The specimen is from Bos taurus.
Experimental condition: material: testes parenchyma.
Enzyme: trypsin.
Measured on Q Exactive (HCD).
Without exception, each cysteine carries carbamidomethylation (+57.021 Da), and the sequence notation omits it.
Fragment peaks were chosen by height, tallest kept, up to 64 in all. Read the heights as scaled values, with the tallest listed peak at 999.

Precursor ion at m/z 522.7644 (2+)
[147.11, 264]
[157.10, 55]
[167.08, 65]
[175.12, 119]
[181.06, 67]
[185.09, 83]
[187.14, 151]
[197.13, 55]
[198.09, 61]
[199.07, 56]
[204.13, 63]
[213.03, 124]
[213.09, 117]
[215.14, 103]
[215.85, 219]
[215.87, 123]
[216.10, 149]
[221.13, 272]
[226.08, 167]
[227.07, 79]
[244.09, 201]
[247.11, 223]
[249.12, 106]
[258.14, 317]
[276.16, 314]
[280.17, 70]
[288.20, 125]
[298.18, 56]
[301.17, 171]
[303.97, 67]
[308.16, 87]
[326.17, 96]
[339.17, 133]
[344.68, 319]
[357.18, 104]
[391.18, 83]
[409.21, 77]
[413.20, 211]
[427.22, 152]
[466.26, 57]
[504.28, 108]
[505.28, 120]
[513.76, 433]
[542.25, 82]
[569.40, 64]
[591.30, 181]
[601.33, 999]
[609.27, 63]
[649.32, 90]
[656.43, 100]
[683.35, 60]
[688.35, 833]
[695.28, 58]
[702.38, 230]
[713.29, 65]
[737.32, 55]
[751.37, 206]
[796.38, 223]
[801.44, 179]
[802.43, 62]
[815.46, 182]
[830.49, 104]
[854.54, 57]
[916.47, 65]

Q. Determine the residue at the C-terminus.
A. K, lysine.

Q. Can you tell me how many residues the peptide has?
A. 9 residues.

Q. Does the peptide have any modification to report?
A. No, nothing to report.

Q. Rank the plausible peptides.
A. QDLPSLDEK
Estimated confidence: 99%

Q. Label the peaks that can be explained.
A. 147.11: y1+, 276.16: y2+, 391.18: y3+, 591.30: y5+, 688.35: y6+, 344.68: y6++, 801.44: y7+, 916.47: y8+, 244.09: b2+, 357.18: b3+, 258.14: y2-H2O+, 226.08: b2-H2O+, 227.07: b2-NH3+, 339.17: b3-H2O+, 751.37: b7-H2O+, 216.10: a2+, 513.76: precursor-H2O++, 157.10: int. PS-CO, 167.08: int. PS-H2O, 185.09: int. PS, 280.17: int. LPS-H2O, 298.18: int. LPS, 326.17: int. DLP, 413.20: int. DLPS, 542.25: int. PSLDE